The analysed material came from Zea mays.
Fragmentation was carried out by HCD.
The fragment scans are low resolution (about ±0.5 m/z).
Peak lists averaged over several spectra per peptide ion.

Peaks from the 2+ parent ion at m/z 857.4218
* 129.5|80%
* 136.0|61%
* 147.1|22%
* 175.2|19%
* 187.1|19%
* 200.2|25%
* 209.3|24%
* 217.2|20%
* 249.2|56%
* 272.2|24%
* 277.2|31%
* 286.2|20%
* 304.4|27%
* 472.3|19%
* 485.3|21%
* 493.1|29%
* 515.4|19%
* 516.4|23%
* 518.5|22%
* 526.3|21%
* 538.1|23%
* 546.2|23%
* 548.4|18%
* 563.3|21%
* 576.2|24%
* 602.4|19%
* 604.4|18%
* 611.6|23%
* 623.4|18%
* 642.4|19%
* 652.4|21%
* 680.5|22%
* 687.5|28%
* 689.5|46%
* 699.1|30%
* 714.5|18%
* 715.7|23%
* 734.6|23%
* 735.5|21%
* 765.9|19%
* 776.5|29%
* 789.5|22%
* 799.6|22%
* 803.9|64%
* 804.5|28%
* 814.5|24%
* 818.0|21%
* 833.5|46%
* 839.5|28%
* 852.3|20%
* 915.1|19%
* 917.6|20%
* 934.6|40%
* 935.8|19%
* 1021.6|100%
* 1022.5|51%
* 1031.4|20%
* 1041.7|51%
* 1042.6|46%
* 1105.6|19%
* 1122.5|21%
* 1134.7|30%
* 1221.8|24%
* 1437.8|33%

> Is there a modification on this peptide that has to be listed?
Yes, it carries carbamidomethylation on C13.

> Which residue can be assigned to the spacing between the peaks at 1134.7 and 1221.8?
A gap of 87.1 fits serine (S), residue mass 87.0.

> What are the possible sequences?
1) YLSESISTGSPTC[+57.0215]LAK | 99%

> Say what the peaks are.
147.1 y1; 200.2 y2-H2O; 249.2 a2; 277.2 b2; 611.6 y12^2; 689.5 y6; 776.5 y7; 833.5 y8; 917.6 y9-NH3; 934.6 y9; 935.8 y9 M+1; 1021.6 y10; 1022.5 y10 M+1; 1122.5 b11; 1134.7 y11; 1221.8 y12; 1437.8 y14

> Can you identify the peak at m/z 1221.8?
The signal at m/z 1221.8 is annotated y12: the last 12 residues (SISTGSPTCLAK), charge 1+.

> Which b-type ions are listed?
b2 and b11.

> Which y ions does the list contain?
y1, y6, y7, y8, y9, y10, y11, y12 and y14.